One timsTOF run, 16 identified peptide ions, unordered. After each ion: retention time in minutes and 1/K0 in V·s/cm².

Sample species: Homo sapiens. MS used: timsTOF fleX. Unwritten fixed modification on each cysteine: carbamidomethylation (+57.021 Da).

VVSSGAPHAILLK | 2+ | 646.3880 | 18.7 min | 0.916
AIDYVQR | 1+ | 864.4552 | 11.8 min | 1.234
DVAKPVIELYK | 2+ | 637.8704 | 25.3 min | 0.905
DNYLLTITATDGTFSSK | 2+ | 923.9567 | 41.8 min | 1.032
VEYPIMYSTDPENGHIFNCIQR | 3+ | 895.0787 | 36.1 min | 0.892
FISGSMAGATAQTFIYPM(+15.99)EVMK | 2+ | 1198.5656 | 44.2 min | 1.156
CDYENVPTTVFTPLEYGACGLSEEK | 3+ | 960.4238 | 48.0 min | 0.950
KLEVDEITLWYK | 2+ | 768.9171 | 36.6 min | 0.947
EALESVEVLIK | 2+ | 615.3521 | 35.8 min | 0.861
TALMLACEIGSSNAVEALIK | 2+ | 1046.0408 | 51.0 min | 1.101
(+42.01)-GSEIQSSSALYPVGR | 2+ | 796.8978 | 50.5 min | 0.944
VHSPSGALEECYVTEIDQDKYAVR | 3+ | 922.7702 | 27.8 min | 0.975
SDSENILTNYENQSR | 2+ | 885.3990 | 23.3 min | 0.975
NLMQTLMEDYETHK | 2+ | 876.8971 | 39.4 min | 0.995
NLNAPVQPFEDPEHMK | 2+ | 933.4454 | 26.7 min | 1.006
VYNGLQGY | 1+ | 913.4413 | 22.2 min | 1.245